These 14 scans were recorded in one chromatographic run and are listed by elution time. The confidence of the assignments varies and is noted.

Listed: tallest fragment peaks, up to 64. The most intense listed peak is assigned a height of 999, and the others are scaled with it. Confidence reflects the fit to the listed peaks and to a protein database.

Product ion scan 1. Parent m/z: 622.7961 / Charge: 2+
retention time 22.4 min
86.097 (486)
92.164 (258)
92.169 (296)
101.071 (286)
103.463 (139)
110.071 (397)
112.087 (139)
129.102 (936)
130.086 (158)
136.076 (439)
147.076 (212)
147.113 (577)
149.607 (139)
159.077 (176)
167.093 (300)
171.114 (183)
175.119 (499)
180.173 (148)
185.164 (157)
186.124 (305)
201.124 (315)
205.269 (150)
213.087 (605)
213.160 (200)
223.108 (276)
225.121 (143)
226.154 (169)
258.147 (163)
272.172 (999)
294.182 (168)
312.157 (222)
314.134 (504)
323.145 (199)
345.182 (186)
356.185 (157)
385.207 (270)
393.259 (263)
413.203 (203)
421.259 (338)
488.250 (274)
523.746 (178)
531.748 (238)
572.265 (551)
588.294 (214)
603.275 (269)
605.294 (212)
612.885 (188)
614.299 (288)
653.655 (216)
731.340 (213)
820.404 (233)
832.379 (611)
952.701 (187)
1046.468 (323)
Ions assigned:
175.119 → y1 +R
272.172 → y2 +P
488.250 → y4 +SE
603.275 → y5 +N[Deamidated]
731.340 → y6 +Q
832.379 → y7 +T
1046.468 → y9 +DV
523.746 → y9++
572.265 → y10++ +P
314.134 → b3 +TPD
413.203 → b4 +V
171.114 → a2
385.207 → a4
312.157 → int(PDV)
101.071 → immonium Q
112.087 → immonium R-NH3
Plausible peptides: {"TPDVTQN[Deamidated]SEPR": "98%"}
Mass error: +7.7 ppm
Measured neutral mass: 1243.578 Da

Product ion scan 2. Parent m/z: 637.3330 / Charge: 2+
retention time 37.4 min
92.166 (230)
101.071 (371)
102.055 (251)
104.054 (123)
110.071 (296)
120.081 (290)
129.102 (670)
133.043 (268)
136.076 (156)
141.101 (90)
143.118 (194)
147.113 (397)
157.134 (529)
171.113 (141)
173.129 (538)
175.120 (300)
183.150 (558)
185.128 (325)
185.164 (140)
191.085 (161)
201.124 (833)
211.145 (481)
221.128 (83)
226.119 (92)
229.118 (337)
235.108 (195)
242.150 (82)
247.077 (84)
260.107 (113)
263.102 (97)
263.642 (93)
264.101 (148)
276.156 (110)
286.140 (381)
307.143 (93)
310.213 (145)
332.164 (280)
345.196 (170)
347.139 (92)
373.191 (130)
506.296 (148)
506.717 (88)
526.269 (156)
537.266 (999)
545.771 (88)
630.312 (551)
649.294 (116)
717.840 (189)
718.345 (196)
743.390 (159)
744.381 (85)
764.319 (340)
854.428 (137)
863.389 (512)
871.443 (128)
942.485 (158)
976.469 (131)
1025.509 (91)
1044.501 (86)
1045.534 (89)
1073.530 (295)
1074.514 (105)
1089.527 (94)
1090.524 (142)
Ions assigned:
147.113 → y1 +K
276.156 → y2 +E
630.312 → y5 +PQE
743.390 → y6 +L
871.443 → y7 +Q
942.485 → y8 +A
1089.527 → y9 +M[Oxidation]
185.128 → b2 +AI
332.164 → b3 +M[Oxidation]
129.102 → y1-H2O
307.143 → y5-NH3++
854.428 → y7-NH3
157.134 → a2
347.139 → int(M[Oxidation]AQ)
101.071 → immonium Q
102.055 → immonium E
104.054 → immonium M
Plausible peptides: {"AIM[Oxidation]AQLPQEEK": "85%"}
Mass error: +10.2 ppm
Measured neutral mass: 1272.651 Da

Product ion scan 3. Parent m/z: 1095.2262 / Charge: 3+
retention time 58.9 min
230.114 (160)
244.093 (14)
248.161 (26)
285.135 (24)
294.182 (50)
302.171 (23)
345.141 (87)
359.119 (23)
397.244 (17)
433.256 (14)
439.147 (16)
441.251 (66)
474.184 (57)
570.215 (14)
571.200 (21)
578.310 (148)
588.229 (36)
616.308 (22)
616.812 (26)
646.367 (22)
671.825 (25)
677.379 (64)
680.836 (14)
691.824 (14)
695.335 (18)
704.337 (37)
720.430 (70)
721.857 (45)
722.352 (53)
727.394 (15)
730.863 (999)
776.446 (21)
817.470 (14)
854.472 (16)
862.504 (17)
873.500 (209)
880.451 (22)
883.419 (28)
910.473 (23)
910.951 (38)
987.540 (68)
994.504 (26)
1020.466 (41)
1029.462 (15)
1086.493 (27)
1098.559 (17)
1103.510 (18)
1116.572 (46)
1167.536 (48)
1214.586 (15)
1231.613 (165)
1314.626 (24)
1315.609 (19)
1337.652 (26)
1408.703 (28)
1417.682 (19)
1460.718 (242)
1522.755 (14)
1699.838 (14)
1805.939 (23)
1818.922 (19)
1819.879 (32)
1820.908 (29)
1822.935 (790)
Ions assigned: no assignments
Plausible peptides: not identified
Measured neutral mass: 3282.657 Da

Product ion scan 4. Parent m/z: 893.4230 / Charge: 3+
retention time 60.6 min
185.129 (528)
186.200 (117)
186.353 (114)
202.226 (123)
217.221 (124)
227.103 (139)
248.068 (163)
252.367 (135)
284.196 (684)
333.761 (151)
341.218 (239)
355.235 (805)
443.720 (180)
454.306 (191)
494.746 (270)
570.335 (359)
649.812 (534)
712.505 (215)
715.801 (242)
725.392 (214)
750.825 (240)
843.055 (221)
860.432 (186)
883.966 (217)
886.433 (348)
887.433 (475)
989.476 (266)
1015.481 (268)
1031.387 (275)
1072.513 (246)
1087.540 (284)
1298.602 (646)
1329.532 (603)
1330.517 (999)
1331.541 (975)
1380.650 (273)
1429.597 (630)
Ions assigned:
886.433 → y8
443.720 → y8++
1072.513 → y9 +W
1298.602 → y11 +PE
649.812 → y11++
494.746 → b8++
1087.540 → b9 +V
887.433 → y8 13C
Plausible peptides: {"KLSEC[Carbamidomethyl]LQEVYEPEWPGRDEANK via the M+1 peak": "40%", "KLSEC[Carbamidomethyl]LQ[Deamidated]EVYEPEWPGRDEANK": "15%"}
Measured neutral mass: 2677.247 Da (M+1 peak)

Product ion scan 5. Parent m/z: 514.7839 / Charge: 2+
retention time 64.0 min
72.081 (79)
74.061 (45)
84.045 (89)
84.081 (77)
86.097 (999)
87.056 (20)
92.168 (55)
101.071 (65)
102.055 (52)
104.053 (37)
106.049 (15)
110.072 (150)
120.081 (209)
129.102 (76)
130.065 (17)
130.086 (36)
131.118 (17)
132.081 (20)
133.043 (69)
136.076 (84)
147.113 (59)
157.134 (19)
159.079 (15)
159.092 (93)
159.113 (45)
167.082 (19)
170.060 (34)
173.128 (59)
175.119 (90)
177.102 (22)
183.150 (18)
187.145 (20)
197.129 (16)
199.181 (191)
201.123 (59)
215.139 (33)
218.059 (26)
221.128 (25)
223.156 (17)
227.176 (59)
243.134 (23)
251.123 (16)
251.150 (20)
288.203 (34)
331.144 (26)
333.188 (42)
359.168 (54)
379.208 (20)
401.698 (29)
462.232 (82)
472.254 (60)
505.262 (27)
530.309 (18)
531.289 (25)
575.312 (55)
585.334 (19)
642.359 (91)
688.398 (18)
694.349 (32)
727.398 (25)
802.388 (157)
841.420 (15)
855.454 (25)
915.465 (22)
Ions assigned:
175.119 → y1 +R
359.168 → y3 +SD[Dehydrated]
472.254 → y4 +L
585.334 → y5 +L
642.359 → y6 +G
802.388 → y7 +C[Carbamidomethyl]
401.698 → y7++
915.465 → y8 +L
227.176 → b2 +LL
199.181 → a2
173.128 → int(LS-CO)
201.123 → int(LS)
218.059 → int(C[Carbamidomethyl]G)
331.144 → int(LC[Carbamidomethyl]G)
86.097 → immonium L/I
133.043 → immonium C(cam)
Plausible peptides: {"LLC[Carbamidomethyl]GLLSD[Dehydrated]R": "70%", "LLC[Carbamidomethyl]GLLS[Dehydrated]DR": "20%"}
Measured neutral mass: 1027.553 Da

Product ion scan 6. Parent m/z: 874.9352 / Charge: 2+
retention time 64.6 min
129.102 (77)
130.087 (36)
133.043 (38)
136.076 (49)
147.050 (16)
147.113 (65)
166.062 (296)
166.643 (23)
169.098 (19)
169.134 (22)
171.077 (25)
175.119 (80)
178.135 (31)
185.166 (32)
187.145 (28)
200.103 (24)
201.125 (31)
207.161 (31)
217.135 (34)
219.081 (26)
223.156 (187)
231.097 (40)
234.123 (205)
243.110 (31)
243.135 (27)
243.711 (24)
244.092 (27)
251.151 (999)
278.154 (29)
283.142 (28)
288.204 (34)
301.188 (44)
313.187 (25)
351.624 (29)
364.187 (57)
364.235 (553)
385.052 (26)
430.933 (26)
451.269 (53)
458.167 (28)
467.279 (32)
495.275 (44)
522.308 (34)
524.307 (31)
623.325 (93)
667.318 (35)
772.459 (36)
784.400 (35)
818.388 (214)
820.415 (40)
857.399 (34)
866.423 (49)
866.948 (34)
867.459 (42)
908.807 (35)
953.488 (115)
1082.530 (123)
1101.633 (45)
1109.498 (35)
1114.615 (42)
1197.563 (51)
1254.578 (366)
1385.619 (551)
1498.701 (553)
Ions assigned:
175.119 → y1 +R
288.204 → y2 +I
451.269 → y3 +Y
522.308 → y4 +A
953.488 → y8
1082.530 → y9 +E
1197.563 → y10 +D
1254.578 → y11 +G
1385.619 → y12 +M
1498.701 → y13 +L
818.388 → y14++ +H
251.151 → b2 +IH
364.235 → b3 +L
495.275 → b4 +M
667.318 → b6 +GD
223.156 → a2
467.279 → a4
866.423 → precursor-NH3++
133.043 → immonium C(cam)
136.076 → immonium Y
Plausible peptides: {"IHLMGDESAC[Carbamidomethyl]IAYIR": "99%"}
Mass error: +9.9 ppm
Measured neutral mass: 1747.856 Da
Specificity: one end was not made by the enzyme

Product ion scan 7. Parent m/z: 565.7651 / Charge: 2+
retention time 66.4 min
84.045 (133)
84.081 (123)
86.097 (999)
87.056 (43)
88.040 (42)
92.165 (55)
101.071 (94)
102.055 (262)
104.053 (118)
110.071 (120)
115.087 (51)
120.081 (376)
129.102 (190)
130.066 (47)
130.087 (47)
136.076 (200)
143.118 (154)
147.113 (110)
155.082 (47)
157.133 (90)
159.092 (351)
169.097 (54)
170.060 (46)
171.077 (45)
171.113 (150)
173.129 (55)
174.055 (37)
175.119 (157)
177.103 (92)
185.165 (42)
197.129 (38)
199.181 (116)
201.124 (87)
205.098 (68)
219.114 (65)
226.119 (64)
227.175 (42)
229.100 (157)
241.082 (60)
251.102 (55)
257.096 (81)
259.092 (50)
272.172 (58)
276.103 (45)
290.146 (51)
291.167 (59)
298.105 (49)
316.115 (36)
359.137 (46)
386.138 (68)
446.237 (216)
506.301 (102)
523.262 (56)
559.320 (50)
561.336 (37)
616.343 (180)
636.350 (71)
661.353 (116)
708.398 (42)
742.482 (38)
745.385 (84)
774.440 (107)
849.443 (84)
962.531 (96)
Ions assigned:
175.119 → y1 +R
290.146 → y2 +D
446.237 → y4 +GV
559.320 → y5 +L
616.343 → y6 +G
745.385 → y7 +E
257.096 → b2 +C[Pyro-carbamidomethyl]L
386.138 → b3 +E
229.100 → a2
298.105 → int(EEG-H2O)
316.115 → int(EEG)
84.045 → immonium E-H2O
86.097 → immonium L/I
88.040 → immonium D
102.055 → immonium E
Plausible peptides: {"C[Pyro-carbamidomethyl]LEEGLGVDR": "75%"}
Measured neutral mass: 1129.516 Da

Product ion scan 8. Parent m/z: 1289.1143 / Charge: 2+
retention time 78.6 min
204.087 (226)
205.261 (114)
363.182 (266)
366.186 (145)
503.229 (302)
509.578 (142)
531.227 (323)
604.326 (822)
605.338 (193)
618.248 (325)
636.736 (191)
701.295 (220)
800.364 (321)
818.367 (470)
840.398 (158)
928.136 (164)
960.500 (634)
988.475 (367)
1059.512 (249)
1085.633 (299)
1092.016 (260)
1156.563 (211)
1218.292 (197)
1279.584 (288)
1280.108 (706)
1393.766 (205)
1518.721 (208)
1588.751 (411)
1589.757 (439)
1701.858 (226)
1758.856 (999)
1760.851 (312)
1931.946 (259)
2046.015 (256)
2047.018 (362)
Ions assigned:
363.182 → y3 +GMR
604.326 → y5 +QL
960.500 → y8 +QLD
1588.751 → y13
1701.858 → y14 +L
1758.856 → y15 +G
2046.015 → y18 +STV
1092.016 → y19++ +H
1156.563 → y20++ +E
531.227 → b4
618.248 → b5 +S
818.367 → b7 +TV
988.475 → b9 +GL
1059.512 → b10 +A
701.295 → b6-H2O
800.364 → b7-H2O
503.229 → a4
1279.584 → precursor-H2O++
1280.108 → precursor-NH3++
1589.757 → y13 13C
2047.018 → y18 13C
Plausible peptides: {"YTEHSTVGLAQQWDQLDQLGMR via the M+1 peak": "90%"}
Measured neutral mass: 2576.214 Da (M+1 peak)

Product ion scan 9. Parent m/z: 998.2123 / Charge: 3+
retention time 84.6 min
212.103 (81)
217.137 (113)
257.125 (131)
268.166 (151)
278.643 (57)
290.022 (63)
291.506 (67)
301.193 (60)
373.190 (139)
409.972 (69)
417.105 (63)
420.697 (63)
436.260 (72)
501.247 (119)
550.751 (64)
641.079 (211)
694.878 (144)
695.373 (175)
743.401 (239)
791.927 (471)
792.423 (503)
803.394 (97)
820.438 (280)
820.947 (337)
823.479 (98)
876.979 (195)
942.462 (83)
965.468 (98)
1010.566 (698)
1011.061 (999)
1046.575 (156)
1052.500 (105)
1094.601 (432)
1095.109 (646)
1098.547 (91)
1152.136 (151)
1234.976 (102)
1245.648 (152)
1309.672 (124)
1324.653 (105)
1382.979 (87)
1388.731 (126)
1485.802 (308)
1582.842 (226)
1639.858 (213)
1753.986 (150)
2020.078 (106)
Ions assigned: no assignments
Plausible peptides: no reliable match
Measured neutral mass: 2991.615 Da

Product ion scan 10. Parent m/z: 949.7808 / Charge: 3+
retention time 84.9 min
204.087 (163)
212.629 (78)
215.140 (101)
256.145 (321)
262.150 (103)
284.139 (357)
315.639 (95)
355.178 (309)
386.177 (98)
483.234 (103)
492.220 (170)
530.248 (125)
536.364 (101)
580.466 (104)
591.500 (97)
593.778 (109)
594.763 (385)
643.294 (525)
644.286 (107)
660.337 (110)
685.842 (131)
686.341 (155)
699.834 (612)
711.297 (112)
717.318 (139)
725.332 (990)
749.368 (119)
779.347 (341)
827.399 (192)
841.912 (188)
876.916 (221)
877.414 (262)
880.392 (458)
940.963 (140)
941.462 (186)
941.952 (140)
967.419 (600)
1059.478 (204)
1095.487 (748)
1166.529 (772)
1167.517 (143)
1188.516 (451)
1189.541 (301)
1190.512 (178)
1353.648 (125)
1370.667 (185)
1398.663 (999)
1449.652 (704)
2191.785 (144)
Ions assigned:
262.150 → y2 +SR
779.347 → y7
880.392 → y8 +T
967.419 → y9 +S
1095.487 → y10 +Q
1166.529 → y11 +A
1449.652 → y13 +PW
725.332 → y13++
1059.478 → b8
530.248 → b8++
1188.516 → b9 +E
594.763 → b9++
643.294 → b10++ +P
1398.663 → b11 +L
699.834 → b11++
876.916 → b14++ +PWA
940.963 → b15++ +Q
1370.667 → a11
215.140 → int(LT)
256.145 → int(PW-CO)
284.139 → int(PW)
355.178 → int(PWA)
483.234 → int(PWAQ)
877.414 → b14++ 13C
941.462 → b15++ 13C
Plausible peptides: {"C[Carbamidomethyl]ILTWHHQ[Ammonia-loss]EPLPWAQSTGNQMSSR": "35%"}
Measured neutral mass: 2846.321 Da

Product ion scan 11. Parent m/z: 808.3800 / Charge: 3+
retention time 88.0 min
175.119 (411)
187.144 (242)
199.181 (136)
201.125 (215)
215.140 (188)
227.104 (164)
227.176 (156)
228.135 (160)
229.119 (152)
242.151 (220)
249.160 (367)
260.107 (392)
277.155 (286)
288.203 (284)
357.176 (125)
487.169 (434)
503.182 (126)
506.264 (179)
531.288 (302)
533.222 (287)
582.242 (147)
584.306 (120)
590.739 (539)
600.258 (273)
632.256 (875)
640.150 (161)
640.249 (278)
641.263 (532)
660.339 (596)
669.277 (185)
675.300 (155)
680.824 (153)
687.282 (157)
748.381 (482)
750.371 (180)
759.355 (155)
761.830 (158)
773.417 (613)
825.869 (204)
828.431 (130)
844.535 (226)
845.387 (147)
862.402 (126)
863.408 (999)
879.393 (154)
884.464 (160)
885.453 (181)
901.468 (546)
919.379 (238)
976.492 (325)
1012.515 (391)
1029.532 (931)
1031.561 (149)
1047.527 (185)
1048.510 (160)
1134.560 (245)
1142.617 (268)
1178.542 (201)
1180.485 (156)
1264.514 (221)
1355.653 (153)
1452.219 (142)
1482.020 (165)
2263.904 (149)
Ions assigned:
175.119 → y1 +R
288.203 → y2 +L
531.288 → y4 +NE
660.339 → y5 +E
773.417 → y6 +L
901.468 → y7 +Q
1029.532 → y8 +Q
1142.617 → y9 +I
487.169 → b4
600.258 → b5 +L
687.282 → b6 +S
533.222 → b9++ +SYQ
1180.485 → b10 +D
590.739 → b10++
641.263 → b11++ +T
761.830 → b13++ +IQ
825.869 → b14++ +Q
884.464 → y7-NH3
1012.515 → y8-NH3
506.264 → y8-H2O++
582.242 → b5-H2O
669.277 → b6-H2O
919.379 → b8-H2O
632.256 → b11-H2O++
187.144 → int(TI-CO)
201.125 → int(LS)
215.140 → int(TI)
229.119 → int(DL)
242.151 → int(IQ)
357.176 → int(LEN)
Plausible peptides: {"HN[Ammonia-loss]HDLSSYQDTIQQLENELR": "70%"}
Measured neutral mass: 2422.118 Da

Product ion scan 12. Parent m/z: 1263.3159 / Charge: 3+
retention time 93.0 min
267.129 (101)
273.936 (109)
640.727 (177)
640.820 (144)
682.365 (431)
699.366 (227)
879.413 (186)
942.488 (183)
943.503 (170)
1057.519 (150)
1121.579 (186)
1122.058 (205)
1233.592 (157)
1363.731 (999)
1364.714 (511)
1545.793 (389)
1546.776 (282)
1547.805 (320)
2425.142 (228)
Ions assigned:
699.366 → y7
942.488 → y10 +TAA
1363.731 → y15
682.365 → y15++
1121.579 → y23++
1545.793 → b15
Plausible peptides: {"HSEEGLGPVQVVAEIPDQPEALQPGPGITAAPVDSGPK via the M+1 peak": "30%", "HSEEGLGPVQ[Deamidated]VVAEIPDQPEALQPGPGITAAPVDSGPK": "15%", "HSEEGLGPVQVVAEIPDQPEALQ[Deamidated]PGPGITAAPVDSGPK": "5%"}
Measured neutral mass: 3786.926 Da (M+1 peak)

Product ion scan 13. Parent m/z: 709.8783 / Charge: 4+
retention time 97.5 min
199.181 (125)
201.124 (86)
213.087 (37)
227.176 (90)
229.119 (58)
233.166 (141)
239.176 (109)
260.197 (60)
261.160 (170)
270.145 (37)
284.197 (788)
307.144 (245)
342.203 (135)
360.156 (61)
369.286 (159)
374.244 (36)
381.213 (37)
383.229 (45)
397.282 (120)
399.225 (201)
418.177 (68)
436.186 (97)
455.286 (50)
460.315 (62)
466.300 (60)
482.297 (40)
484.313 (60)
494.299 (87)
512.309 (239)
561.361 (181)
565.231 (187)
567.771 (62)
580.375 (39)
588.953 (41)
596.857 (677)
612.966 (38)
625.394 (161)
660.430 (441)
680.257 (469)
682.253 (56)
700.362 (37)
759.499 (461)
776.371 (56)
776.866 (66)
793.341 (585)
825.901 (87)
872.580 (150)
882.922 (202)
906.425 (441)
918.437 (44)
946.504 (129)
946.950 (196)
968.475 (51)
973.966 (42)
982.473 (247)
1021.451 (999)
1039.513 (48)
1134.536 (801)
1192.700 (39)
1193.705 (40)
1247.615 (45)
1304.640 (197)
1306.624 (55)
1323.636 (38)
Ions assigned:
260.197 → y2 +IK
460.315 → y4 +SL
561.361 → y5 +T
660.430 → y6 +V
759.499 → y7 +V
872.580 → y8 +I
261.160 → b2 +LF
374.244 → b3 +L
1323.636 → b11
776.371 → b13++ +PM
825.901 → b14++ +V
882.922 → b15++ +N
588.953 → b15+++
918.437 → b16++ +A
946.950 → b17++ +G
982.473 → b18++ +A
1306.624 → b11-NH3
973.966 → b18-NH3++
233.166 → a2
284.197 → int(AIV)
Plausible peptides: {"LFLNEDDKPHNPMVNAGAIVVTSLIK via the M+1 peak": "90%"}
Measured neutral mass: 2835.484 Da (M+1 peak)

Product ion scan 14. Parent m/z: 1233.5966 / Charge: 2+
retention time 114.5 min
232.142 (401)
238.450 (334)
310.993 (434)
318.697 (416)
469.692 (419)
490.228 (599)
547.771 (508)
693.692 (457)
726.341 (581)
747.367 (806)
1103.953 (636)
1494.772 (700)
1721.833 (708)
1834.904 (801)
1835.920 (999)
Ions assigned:
232.142 → y2 +GR
490.228 → y4 +EQ[Deamidated]
747.367 → y7 +TGV
1721.833 → y16
Plausible peptides: {"NAADM[Oxidation]ILLDDNFASIVTGVEQ[Deamidated]GR": "60%"}
Measured neutral mass: 2465.179 Da

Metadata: The sample under study is from Mus musculus. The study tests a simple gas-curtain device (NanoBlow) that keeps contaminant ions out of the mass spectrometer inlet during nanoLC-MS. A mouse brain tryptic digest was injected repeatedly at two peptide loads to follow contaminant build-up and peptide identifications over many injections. The sample: material: brain tryptic digest; dose: 100 ng peptide injected. Cleavage enzyme: trypsin. Fragmentation by HCD; spectra measured on Q Exactive.